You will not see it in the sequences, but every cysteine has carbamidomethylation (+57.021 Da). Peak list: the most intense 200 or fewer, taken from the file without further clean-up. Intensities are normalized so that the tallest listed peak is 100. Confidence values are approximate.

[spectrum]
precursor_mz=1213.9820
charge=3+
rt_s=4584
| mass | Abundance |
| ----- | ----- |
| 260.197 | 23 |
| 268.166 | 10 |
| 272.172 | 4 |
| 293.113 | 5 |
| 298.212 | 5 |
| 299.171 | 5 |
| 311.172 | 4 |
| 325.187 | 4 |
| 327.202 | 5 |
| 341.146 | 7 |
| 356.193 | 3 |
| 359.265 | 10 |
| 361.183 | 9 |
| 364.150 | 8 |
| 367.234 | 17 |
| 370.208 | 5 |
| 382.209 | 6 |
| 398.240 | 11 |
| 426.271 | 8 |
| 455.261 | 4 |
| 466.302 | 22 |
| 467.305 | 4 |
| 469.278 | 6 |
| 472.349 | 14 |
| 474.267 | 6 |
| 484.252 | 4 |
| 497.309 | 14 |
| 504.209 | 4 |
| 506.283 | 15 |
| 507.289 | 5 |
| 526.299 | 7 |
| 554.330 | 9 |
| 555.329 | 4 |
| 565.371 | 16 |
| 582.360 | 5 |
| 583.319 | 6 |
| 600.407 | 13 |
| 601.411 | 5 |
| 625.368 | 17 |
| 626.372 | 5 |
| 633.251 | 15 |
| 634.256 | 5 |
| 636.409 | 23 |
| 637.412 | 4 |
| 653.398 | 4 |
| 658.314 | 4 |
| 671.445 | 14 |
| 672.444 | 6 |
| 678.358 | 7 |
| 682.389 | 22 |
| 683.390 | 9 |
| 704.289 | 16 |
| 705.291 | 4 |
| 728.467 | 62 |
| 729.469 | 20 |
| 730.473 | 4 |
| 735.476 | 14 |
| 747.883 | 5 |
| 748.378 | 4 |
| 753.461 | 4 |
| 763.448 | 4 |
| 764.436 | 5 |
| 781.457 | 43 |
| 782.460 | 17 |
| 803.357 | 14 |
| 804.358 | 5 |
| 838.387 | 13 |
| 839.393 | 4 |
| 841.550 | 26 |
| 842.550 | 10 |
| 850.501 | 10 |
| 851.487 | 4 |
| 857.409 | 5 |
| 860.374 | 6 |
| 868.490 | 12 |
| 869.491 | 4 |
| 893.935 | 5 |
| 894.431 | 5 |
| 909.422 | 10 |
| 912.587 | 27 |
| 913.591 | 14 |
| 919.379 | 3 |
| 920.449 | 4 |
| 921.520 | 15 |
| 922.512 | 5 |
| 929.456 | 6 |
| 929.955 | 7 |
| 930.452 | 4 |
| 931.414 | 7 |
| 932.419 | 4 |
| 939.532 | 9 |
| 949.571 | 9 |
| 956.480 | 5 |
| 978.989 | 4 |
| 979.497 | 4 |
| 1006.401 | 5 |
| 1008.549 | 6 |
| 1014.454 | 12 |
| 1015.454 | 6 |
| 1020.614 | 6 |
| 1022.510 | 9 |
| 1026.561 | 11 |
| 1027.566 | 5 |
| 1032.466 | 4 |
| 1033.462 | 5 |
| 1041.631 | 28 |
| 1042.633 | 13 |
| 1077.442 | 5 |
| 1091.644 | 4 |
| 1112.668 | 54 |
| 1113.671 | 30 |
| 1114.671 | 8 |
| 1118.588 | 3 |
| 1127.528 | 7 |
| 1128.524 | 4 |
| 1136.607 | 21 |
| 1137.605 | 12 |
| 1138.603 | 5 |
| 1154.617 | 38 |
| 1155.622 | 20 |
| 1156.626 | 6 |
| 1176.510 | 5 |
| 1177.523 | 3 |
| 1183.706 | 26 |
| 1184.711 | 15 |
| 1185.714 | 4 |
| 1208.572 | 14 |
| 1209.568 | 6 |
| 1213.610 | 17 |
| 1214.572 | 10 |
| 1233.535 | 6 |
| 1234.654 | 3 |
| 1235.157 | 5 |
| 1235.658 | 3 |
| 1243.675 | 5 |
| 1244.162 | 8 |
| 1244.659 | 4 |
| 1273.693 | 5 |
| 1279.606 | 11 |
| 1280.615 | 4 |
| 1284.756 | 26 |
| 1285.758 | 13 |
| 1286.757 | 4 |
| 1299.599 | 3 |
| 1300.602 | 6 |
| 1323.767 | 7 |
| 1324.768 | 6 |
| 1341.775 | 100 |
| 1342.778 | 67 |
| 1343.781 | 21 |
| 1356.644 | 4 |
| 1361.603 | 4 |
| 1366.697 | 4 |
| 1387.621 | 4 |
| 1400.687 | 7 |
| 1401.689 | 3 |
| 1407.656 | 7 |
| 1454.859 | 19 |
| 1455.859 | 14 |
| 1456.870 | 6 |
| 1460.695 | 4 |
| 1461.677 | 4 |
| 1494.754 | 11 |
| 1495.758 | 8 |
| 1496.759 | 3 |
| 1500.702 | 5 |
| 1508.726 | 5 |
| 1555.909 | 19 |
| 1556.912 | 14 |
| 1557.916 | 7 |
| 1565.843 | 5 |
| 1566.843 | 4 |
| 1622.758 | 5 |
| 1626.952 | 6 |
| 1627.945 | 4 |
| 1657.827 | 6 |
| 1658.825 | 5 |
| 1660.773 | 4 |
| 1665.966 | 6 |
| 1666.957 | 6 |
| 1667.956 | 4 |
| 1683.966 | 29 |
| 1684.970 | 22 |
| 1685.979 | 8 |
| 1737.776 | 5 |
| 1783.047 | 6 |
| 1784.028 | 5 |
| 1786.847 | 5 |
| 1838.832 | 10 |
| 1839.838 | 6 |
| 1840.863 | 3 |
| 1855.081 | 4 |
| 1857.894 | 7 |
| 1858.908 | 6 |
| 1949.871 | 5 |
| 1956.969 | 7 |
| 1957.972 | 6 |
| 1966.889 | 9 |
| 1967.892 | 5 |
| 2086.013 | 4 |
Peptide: VVVQAGAGVSASQPDGAYEAVGATIGTAAEALGAQLVLK (very high)
Modifications: none | Calculated monoisotopic mass: 3638.9156 Da | Share of listed intensity explained: 66% | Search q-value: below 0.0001 | Source protein: NAD(P) transhydrogenase subunit alpha part 1 (pntAa3, Q0K718) | Residues: 33-71 | Taxon: Cupriavidus necator | Residues the ladder does not order: P14-D15, G16-A17, L38-K39
Explained peaks: 1341.775 (y14); 1342.778 (y14 iso1); 728.467 (y7); 1112.668 (y11); 781.457 (b9); 1154.617 (b13); 1113.671 (y11 iso1); 1683.966 (y18); 1041.631 (y10); 912.587 (y9); 1183.706 (y12); 841.550 (y8); 1284.756 (y13); 260.197 (y2); 682.389 (b8); 1684.970 (y18 iso1); 1343.781 (y14 iso2); 1136.607 (b13-H2O); 1155.622 (b13 iso1); 729.469 (y7 iso1); 1454.859 (y15); 1555.909 (y16); 625.368 (b7); 782.460 (b9 iso1); 633.251 (int(PDGAYE)); 1184.711 (y12 iso1); 921.520 (b11-H2O); 1455.859 (y15 iso1); 472.349 (y4); 497.309 (b5); 1556.912 (y16 iso1); 671.445 (y6); 913.591 (y9 iso1); 1042.633 (y10 iso1); 600.407 (y5); 1285.758 (y13 iso1); 1137.605 (b13-H2O iso1); 868.490 (b10); 398.240 (int(VVQA)); 1494.754 (b17); 1026.561 (b12); 842.550 (y8 iso1); 359.265 (y3); 683.390 (b8 iso1); 939.532 (b11); 554.330 (b6); 426.271 (b4); 1495.758 (b17 iso1); 1685.979 (y18 iso2); 1114.671 (y11 iso2); 364.150 (int(AYE)); 1323.767 (y14-H2O); 1956.969 (b21); 1557.916 (y16 iso2); 1857.894 (b20); 341.146 (int(QPD)); 1783.047 (y19); 1957.972 (b21 iso1); 1665.966 (y18-H2O); 1008.549 (b12-H2O); 1324.768 (y14-H2O iso1); 1156.626 (b13 iso2); 1626.952 (y17); 1666.957 (y18-H2O iso1); 1657.827 (b18); 672.444 (y6 iso1); 1858.908 (b20 iso1); 1456.870 (y15 iso2); 626.372 (b7 iso1); 1658.825 (b18 iso1); 293.113 (int(YE)); 327.202 (int(VVQ)); 1027.566 (b12 iso1); 1786.847 (b19); 370.208 (int(LGAQ)); 601.411 (y5 iso1); 634.256 (int(PDGAYE) iso1); 299.171 (int(VQA)); 764.436 (b9-NH3); 298.212 (b3); 1138.603 (b13-H2O iso2); 1286.757 (y13 iso2); 1366.697 (b15); 763.448 (b9-H2O); 1627.945 (y17 iso1); 730.473 (y7 iso2); 1667.956 (y18-H2O iso2); 1185.714 (y12 iso2); 753.461 (a9); 555.329 (b6 iso1); 504.209 (int(PDGAY)); 869.491 (b10 iso1); 356.193 (int(VQAG)); 1235.658 (b14-NH3 iso1); 1234.654 (b14-NH3); 1496.759 (b17 iso2)

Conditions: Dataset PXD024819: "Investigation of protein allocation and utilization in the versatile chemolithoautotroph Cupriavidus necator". Species sampled: Cupriavidus necator H16. Bead-beating lysis in urea/TEAB, DTT reduction, chloroacetamide alkylation, Lys-C and trypsin digestion, SPE cleanup; nanoLC C18 (50 cm) 90 min gradient on Q Exactive HF, data-dependent top-8 acquisition, label-free. Experimental condition: strain: H16 (DSM 428); genome: GCA_000009285.2; material: whole cells; setting: chemostat steady state; medium: minimal medium, ammonium limitation (fructose carbon source); dilution rate: 0.25 per hour. Proteolytic enzyme: trypsin. Mass spectrometer: Q Exactive HF. Fragmentation method: HCD.